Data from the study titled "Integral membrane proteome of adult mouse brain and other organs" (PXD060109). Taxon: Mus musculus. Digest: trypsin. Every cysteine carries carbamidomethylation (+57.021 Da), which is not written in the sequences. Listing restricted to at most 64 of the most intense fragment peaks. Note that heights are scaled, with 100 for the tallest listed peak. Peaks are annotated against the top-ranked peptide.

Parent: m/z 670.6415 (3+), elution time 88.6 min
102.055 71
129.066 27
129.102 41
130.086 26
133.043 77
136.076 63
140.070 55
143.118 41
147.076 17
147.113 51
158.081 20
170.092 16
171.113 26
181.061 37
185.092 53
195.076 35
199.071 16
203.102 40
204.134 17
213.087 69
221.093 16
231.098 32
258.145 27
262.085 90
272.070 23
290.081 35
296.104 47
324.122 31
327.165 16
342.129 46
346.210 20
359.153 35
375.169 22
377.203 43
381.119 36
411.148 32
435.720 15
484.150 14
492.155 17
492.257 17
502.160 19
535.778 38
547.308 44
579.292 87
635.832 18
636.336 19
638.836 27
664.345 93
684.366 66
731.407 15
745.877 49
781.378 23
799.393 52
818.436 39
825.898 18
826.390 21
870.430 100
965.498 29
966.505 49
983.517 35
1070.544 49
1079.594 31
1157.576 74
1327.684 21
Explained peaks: {"147.113": "y1 +K", "377.203": "y3 +TE", "547.308": "y5 +GI", "684.366": "y6 +H", "799.393": "y7 +D", "870.430": "y8 +A", "435.720": "y8++", "983.517": "y9 +L", "492.257": "y9++", "1070.544": "y10 +S", "535.778": "y10++", "1157.576": "y11 +S", "579.292": "y11++", "635.832": "y12++ +L", "1327.684": "y13 +G", "664.345": "y13++", "745.877": "y14++ +Y", "825.898": "y15++ +C", "231.098": "b2 +ET", "129.102": "y1-H2O", "130.086": "y1-NH3", "258.145": "y2-H2O", "781.378": "y7-H2O", "965.498": "y9-H2O", "213.087": "b2-H2O", "342.129": "b3-H2O", "502.160": "b4-H2O", "102.055": "a1", "203.102": "a2", "143.118": "int. GL-CO", "171.113": "int. GL", "221.093": "int. YG", "272.070": "int. EC-H2O", "290.081": "int. EC", "381.119": "int. CYG", "133.043": "immonium C(cam)", "136.076": "immonium Y", "636.336": "y12++ isotope"}
Suggested sequence: ETECYGLSSLADHGITEK
Confidence: very high
Modified residues: only the fixed ones
Elemental formula: C84H132N22O33S
Calculated mass: 2008.9048 Da
Error: -1.1 ppm
Matched intensity: 67%
Bond coverage: 14 of 17
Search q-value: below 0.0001
Species: Mus musculus
Observed mass: 2008.903 Da
Probably co-isolated: NM[Oxidation]LFSGTNIAAGK [z=2] - y2 204.134, b2 262.085, y4 346.210, b3 375.169, y8 731.407, y9 818.436